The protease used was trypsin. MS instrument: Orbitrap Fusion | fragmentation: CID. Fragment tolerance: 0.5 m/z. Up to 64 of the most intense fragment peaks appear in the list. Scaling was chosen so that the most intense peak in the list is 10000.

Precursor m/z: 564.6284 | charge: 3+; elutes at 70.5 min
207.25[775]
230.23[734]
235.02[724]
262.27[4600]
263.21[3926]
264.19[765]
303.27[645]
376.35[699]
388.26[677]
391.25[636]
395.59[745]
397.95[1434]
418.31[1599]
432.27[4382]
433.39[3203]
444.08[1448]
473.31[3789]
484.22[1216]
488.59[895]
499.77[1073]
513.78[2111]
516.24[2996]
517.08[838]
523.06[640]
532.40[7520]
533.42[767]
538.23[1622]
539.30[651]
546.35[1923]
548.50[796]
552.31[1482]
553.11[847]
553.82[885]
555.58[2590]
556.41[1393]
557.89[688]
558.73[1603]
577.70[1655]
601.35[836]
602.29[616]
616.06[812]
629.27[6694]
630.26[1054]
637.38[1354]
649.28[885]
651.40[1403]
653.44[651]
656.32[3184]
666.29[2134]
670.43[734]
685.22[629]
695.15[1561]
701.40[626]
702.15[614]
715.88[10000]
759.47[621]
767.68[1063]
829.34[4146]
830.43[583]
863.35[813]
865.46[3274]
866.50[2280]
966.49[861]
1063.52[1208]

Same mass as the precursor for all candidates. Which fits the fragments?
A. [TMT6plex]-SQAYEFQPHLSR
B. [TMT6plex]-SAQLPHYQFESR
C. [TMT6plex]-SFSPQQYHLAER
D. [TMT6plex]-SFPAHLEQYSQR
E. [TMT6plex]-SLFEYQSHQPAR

Choice B ([TMT6plex]-SAQLPHYQFESR).

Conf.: 0.99
What each peak is: 262.27 -> y_2, 388.26 -> b_2, 391.25 -> y_3, 432.27 -> b_6++, 484.22 -> y_7++, 513.78 -> b_7++, 516.24 -> b_3, 517.08 -> b_3 isotope, 532.40 -> y_8++, 538.23 -> y_4, 539.30 -> y_4 isotope, 558.73 -> p-H2O+++, 577.70 -> b_8++, 601.35 -> a_4, 629.27 -> b_4, 630.26 -> b_4 isotope, 649.28 -> y_5-NH3, 651.40 -> b_9++, 666.29 -> y_5, 715.88 -> b_10++, 759.47 -> b_11++, 829.34 -> y_6, 830.43 -> y_6 isotope, 863.35 -> b_6, 966.49 -> y_7, 1063.52 -> y_8